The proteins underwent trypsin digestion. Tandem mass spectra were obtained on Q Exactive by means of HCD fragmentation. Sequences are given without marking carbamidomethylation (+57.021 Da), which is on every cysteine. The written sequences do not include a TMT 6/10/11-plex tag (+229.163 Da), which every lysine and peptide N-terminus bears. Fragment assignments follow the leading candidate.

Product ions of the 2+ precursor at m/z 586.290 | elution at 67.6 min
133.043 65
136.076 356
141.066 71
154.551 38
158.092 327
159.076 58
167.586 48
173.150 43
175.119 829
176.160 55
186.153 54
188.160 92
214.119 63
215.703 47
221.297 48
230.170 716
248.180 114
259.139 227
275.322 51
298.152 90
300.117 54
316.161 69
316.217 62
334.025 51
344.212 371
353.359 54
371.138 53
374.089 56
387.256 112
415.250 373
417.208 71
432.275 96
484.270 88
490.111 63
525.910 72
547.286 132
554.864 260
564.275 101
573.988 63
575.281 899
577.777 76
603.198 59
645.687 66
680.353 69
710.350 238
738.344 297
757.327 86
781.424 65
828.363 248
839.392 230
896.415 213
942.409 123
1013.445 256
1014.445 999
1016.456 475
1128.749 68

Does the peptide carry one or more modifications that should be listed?
None.

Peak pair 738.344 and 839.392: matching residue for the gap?
The separation is 101.048, consistent with threonine (T) at residue mass 101.048.

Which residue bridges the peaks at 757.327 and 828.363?
The gap is 71.036, which matches alanine (A), residue mass 71.037.

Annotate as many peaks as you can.
175.12  y1 +R
757.33  y6
828.36  y7 +A
344.21  b1 +N
415.25  b2 +A
575.28  b3 +C
738.34  b4 +Y
839.39  b5 +T
896.42  b6 +G
158.09  y1-17
259.14  y2-17
316.16  y3-17
417.21  y4-17
316.22  a1
387.26  a2
547.29  a3
710.35  a4
577.78  prec-17^2
141.07  internal TG-18
159.08  internal TG
133.04  imm. C(cam)
136.08  imm. Y
230.17  intact tag

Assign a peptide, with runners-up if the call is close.
NACYTGTR, probability 99%

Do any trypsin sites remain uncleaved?
None were missed.